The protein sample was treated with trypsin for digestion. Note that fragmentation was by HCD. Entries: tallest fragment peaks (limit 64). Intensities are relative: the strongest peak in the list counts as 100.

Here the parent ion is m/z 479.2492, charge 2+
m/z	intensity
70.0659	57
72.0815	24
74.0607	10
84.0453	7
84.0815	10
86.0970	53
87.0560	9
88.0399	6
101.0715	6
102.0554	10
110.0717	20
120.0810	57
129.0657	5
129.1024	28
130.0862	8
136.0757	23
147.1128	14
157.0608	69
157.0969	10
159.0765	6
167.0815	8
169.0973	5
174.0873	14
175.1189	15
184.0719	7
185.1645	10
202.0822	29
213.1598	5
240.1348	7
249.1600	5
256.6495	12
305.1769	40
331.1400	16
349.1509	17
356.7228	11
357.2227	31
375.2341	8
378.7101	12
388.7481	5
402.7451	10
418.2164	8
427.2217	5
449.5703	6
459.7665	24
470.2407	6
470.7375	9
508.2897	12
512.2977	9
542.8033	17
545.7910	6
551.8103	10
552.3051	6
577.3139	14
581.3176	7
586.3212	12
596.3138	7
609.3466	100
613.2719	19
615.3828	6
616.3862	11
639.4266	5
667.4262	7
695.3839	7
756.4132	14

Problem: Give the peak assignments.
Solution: 175.12 -> y_1; 375.23 -> y_3; 512.30 -> y_4; 256.65 -> y_4++; 609.35 -> y_5; 305.18 -> y_5++; 756.41 -> y_6; 378.71 -> y_6++; 202.08 -> b_2; 349.15 -> b_3; 357.22 -> y_3-H2O; 184.07 -> b_2-H2O; 331.14 -> b_3-H2O; 87.06 -> a_1; 174.09 -> a_2; 470.24 -> precursor-H2O++; 470.74 -> precursor-NH3++; 70.07 -> imm(P); 86.10 -> imm(L/I); 110.07 -> imm(H); 120.08 -> imm(F)

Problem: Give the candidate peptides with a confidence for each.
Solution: NSFPHSLR, high

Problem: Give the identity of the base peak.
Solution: m/z: 609.3466 | Ion: y_5 | Description: the last 5 residues (PHSLR), charge 1+

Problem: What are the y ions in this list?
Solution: y1, y3, y4, y5 and y6.